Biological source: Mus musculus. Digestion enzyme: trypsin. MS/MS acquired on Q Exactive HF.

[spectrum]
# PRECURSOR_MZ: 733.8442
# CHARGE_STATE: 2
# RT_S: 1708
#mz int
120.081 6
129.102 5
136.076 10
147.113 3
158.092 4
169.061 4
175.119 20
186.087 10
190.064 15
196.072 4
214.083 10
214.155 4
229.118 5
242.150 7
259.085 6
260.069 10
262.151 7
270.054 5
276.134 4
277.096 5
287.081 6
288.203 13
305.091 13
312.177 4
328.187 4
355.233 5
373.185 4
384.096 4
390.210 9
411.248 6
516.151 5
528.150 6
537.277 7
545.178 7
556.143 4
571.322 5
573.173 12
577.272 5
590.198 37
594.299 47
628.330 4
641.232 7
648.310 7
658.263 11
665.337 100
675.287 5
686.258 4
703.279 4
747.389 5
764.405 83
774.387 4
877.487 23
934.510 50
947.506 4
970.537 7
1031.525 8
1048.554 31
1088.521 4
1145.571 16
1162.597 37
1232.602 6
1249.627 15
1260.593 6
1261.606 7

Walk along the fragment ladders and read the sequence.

The 2+ precursor at m/z 733.8442 corresponds to a neutral mass of 1465.674 Da.

With water plus a proton (19.018) as the starting point, the y ladder from the C-terminus reads:
y1 175.119: +156.101 = R
y2 262.151: +87.032 = S
y3 390.210: +128.059 = Q
y4 537.277: +147.067 = F
y5 594.299: +57.022 = G
y6 665.337: +71.038 = A
y7 764.405: +99.068 = V
y8 877.487: +113.082 = L/I
y9 934.510: +57.023 = G
y10 1048.554: +114.044 = N
y11 1162.597: +114.043 = N
y12 1249.627: +87.030 = S
Whole peptide (MH+) minus the last y ion: 217.05 = C(+57.02) with the terminal +57.02

b ions: N-terminus first, starting mass one proton (1.007):
b 305.091: +304.084 = a gap (residues unknown)
b 590.198: +285.107 = a gap (residues unknown)
b 703.279: +113.081 = L/I

For the matched peptide, (cam)-C(cam)SNNGLVAGFQSR, the calculated mass is 1465.673 Da. Note that the steps do not separate L from I.

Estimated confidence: fairly high, 90%
Fragment annotation: {"665.337": "y6", "764.405": "y7", "934.510": "y9", "594.299": "y5", "1162.597": "y11", "590.198": "b5", "1048.554": "y10", "877.487": "y8", "175.119": "y1", "1145.571": "y11-NH3", "1249.627": "y12", "190.064": "a1", "305.091": "b2", "573.173": "b5-NH3", "390.210": "y3", "1031.525": "y10-NH3", "262.151": "y2", "537.277": "y4", "648.310": "y6-NH3", "120.081": "F immonium", "287.081": "b2-H2O", "1232.602": "y12-NH3", "577.272": "y5-NH3", "516.151": "b4-NH3", "675.287": "a6", "277.096": "a2", "276.134": "int(FQ)", "703.279": "b6", "158.092": "y1-NH3", "686.258": "b6-NH3", "373.185": "y3-NH3"}